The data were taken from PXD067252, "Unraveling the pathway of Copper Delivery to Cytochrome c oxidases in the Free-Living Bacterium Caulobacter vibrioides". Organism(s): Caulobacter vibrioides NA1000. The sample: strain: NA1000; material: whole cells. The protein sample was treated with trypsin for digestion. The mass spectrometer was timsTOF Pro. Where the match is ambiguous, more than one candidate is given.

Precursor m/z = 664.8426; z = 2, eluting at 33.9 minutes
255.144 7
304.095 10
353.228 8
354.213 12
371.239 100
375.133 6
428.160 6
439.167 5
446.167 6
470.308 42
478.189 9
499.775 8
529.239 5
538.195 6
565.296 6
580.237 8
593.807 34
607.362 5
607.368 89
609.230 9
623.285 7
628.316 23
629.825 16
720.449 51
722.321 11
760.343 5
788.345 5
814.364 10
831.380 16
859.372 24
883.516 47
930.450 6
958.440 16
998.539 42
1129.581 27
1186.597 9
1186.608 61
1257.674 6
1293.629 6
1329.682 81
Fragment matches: int. GMD (304.095), y3-H2O (353.228), y3-NH3 (354.213), y3 (371.239), int. AGMD (375.133), b5-H2O (428.160), b5 (446.167), y4 (470.308), y8 2+ (499.775), int. DYLH (529.239), y9 2+ (565.296), y10 2+ (593.807), y5 (607.368), b6 (609.230), y6 (720.449), b7 (722.321), a8 (831.380), b8 (859.372), y7 (883.516), a9 (930.450), b9 (958.440), y8 (998.539), y9 (1129.581), y10 (1186.608)
Peptide call: AAGMDYLHVPVR (secure)
Modified residues: none
Elemental formula: C59H93N17O16S
Error: -0.0 ppm
Share of listed intensity explained: 76%
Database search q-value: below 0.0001
Source protein: Phosphatase (CCNA_00973, A0A0H3C6T6)
Taxon: Caulobacter vibrioides
Observed mass: 1327.671 Da